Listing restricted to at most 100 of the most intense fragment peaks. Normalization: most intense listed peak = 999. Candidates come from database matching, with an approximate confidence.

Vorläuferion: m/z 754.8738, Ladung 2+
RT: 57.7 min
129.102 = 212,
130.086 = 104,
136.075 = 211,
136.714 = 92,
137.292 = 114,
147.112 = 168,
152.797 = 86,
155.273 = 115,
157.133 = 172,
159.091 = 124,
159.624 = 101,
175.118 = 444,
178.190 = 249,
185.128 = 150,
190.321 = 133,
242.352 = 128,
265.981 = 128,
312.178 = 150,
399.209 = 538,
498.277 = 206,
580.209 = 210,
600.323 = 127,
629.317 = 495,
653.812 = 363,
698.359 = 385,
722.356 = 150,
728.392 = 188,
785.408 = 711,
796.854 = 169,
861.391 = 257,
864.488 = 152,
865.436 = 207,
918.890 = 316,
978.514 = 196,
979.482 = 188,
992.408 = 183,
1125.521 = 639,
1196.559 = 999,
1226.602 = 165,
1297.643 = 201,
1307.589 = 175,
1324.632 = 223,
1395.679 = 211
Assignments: 157.133 a2, 159.091 immonium W, 175.118 y1, 185.128 b2, 312.178 y2, 399.209 y3, 498.277 y4, 629.317 y5, 653.812 y12-18^2, 728.392 y6, 785.408 y7, 1125.521 y10, 1196.559 y11, 1307.589 y12-17, 1324.632 y12
Candidate peptides:
1) LAQAN(-nh3)GWGVMVSHR 70%
2) another sequence or form 30%
Observed mass: 1507.733 Da

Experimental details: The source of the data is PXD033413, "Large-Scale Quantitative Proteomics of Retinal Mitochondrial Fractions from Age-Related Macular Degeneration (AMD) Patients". Sample origin: Homo sapiens. Sample conditions: material: retinal pigment epithelium, organelle-enriched fraction; clinical group: no AMD (Minnesota Grading System stage 1). Digestion of the proteins employed trypsin. These spectra were measured on Orbitrap Fusion Lumos.